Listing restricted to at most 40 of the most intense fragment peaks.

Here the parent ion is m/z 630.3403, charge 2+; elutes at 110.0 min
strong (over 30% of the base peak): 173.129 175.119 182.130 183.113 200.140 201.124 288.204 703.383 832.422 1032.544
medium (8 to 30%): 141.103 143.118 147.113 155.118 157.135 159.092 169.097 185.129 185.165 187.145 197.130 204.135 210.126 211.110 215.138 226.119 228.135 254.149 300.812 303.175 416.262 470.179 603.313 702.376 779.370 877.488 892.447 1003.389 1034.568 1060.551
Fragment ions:
y1 175.12
y2 303.18
y3 416.26
y5 703.38
y6 832.42
y8 1032.54
b2 228.14
b2-H2O 210.13
b2-NH3 211.11
a2 200.14
immonium W 159.09
Potential peptides:
* QVSLETWLQR, 99%
Formula: C56H90N16O17
Error: -0.7 ppm
Matched intensity: 40%
Bonds covered: 6 of 9
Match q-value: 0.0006
Order taken from the database: Q1-V2, S3-L4, T6-W7

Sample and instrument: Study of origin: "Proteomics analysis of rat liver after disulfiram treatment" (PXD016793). The specimen is from Rattus norvegicus. Sample conditions: strain: Sprague-Dawley; material: liver; treatment: none (standard diet alone); dose: 0 mg/kg body weight; medium: standard diet; time: 12 weeks. Proteolysis was carried out with trypsin. MS instrument: Q Exactive | fragmentation: HCD.